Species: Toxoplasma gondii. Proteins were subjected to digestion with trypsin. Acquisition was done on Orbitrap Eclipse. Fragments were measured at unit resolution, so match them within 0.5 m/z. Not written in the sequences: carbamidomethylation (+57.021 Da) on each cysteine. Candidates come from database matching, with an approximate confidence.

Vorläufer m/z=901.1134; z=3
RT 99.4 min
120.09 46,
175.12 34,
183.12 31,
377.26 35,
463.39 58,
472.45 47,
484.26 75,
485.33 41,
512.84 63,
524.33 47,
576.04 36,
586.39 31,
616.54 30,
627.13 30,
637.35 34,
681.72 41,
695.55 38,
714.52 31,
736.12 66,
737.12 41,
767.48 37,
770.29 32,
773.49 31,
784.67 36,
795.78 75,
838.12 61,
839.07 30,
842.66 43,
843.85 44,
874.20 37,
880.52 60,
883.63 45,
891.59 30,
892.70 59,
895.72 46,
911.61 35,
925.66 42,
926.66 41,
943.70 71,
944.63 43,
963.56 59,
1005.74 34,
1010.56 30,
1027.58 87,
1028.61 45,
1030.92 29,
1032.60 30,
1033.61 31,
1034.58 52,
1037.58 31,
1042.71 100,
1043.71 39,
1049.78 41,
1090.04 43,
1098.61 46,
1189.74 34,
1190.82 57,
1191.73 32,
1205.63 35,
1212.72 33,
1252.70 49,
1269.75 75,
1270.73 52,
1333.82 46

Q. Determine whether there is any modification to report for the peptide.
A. Affirmative: oxidation on M21.

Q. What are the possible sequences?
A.
1) TRLETLQTVFSGVGNAFNELM[+15.9949]SDR (99%)

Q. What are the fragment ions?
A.
1042.71	b9
1027.58	y8
1269.75	y11
943.70	b8
838.12	b16++
880.52	y7
1270.73	y11 13C
524.33	y4
120.09	F immonium
1098.61	y9
1333.82	b12
1028.61	y8 13C
842.66	b7
944.63	b8 13C
925.66	b8-H2O
1043.71	b9 13C
377.26	y3
911.61	b17++
175.12	y1
637.35	y5
1189.74	b10
1212.72	y10
714.52	b6